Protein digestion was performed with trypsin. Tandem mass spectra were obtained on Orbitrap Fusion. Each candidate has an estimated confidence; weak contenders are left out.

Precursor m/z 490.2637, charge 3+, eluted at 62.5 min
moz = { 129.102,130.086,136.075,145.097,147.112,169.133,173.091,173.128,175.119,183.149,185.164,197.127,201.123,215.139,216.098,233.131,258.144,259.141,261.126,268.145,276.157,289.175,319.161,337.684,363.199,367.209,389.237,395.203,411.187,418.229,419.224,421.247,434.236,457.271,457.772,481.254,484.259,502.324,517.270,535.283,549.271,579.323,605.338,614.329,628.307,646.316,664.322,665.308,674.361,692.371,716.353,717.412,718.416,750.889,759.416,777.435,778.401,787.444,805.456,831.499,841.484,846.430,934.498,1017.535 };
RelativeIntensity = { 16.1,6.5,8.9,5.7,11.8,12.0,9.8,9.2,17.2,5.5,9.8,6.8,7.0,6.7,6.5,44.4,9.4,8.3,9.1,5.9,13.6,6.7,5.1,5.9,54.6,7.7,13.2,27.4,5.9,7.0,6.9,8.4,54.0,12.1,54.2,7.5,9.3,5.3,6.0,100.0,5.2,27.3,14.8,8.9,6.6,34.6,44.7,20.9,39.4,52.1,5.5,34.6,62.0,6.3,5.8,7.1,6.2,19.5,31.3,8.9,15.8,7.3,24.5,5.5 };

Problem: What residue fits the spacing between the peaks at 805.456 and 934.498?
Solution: The two peaks differ by 129.042; this matches glutamate (E), residue mass 129.043.

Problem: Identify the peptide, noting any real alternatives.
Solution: {"TGVHPISLETASTR": "99%"}

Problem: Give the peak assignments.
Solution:
535.283 y5
363.199 y3
434.236 y4
692.371 b7
664.322 y6
674.361 b7-H2O
646.316 y6-H2O
805.456 b8
395.203 b4
934.498 b9
787.444 b8-H2O
175.119 y1
605.338 b6
173.091 internal TA
258.144 b3
484.259 p-H2O+++
173.128 internal IS-CO
259.141 y2-NH3
367.209 a4
846.430 y8-H2O
201.123 internal IS
517.270 y5-H2O
268.145 y5++
337.684 b7-H2O++
145.097 internal TA-CO
1017.535 b10-H2O

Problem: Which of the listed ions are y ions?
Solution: y1, y3, y4, y5 and y6.

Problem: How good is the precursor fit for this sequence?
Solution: A theoretical m/z of 490.2633 puts the error at +0.8 ppm.